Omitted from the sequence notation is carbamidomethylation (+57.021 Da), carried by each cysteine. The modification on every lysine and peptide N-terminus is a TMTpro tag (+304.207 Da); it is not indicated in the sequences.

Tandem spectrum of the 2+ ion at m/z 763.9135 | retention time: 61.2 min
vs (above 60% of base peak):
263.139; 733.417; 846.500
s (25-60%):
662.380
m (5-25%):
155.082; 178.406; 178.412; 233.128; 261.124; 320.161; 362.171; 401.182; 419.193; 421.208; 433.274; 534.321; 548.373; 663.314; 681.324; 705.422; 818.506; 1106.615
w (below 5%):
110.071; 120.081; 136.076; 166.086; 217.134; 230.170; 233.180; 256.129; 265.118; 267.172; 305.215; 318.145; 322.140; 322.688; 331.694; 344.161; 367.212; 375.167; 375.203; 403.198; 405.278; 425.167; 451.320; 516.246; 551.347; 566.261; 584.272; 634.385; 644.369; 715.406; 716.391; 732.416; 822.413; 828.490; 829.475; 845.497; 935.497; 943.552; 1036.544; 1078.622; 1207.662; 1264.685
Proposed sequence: QTQAIPYTGPF
Estimated probability: 99%
Calculated monoisotopic mass: 1525.8101 Da | Precursor mass error: +1.5 ppm | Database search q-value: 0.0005 | Protein: Cleavage and polyadenylation specificity factor subunit 3 (CPSF3, Q9UKF6) | Stretches of unproven order: none
Explained peaks:
733.417: b4
846.500: b5
263.139: y2
662.380: b3
681.324: y6
320.161: y3
818.506: a5
433.274: b1
233.128: int PY-CO
261.124: int PY
362.171: int PYT
705.422: a4
421.208: y4
155.082: int GP
419.193: int PYTG
663.314: y6-H2O
534.321: b2
1106.615: b7
344.161: int PYT-H2O
634.385: a3
136.076: imm Y
256.129: int TGP
305.215: tag ion
644.369: b3-H2O
828.490: b5-H2O
1078.622: a7
715.406: b4-H2O
405.278: a1
829.475: b5-NH3
403.198: y4-H2O
584.272: y5
265.118: int YT
716.391: b4-NH3
322.140: int YTG
516.246: int PYTGP
120.081: imm F
1207.662: b8
1264.685: b9
943.552: b6
166.086: y1
566.261: y5-H2O

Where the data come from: The sample is from Homo sapiens. The sample: strain: HCT116; material: cell lysate; extract: soluble fraction after 48-58 °C heat gradient; multiplexed treatments: water control, O-acetyl-ADP-ribose, ADP-ribose, nicotinamide, NAD, AMP (1 mM each). Cleaved with trypsin. How were the spectra acquired? On Orbitrap Fusion Lumos, using HCD.